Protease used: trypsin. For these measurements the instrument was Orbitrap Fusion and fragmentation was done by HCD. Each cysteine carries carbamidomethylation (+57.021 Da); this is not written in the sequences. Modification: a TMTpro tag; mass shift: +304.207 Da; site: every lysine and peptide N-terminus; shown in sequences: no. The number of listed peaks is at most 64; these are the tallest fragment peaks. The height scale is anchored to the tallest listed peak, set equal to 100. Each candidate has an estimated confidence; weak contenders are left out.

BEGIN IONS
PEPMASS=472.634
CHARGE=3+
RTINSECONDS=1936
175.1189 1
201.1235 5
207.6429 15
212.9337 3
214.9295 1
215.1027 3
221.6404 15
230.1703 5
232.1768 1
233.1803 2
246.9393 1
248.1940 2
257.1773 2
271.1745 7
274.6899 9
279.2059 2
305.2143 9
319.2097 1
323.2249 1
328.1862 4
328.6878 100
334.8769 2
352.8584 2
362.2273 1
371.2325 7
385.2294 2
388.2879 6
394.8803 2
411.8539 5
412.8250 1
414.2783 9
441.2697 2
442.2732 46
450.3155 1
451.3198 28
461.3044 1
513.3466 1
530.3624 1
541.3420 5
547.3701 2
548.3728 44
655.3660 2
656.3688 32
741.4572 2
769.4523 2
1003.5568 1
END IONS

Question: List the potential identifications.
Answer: HVDIVPK (firm, 99%)

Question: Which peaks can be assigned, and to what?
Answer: internal-VD at 215.1027, b_1^2 at 221.6404, b_2^2 at 271.1745, y_2^2 at 274.6899, cleaved tag at 305.2143, internal-VDI at 328.1862, b_3^2 at 328.6878, b_4^2 at 385.2294, a_1 at 414.2783, b_1 at 442.2732, y_1 at 451.3198, a_2 at 513.3466, y_2-H2O at 530.3624, b_2 at 541.3420, y_2 at 548.3728, b_3 at 656.3688, a_4 at 741.4572, b_4 at 769.4523

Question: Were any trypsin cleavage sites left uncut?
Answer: Count: 0.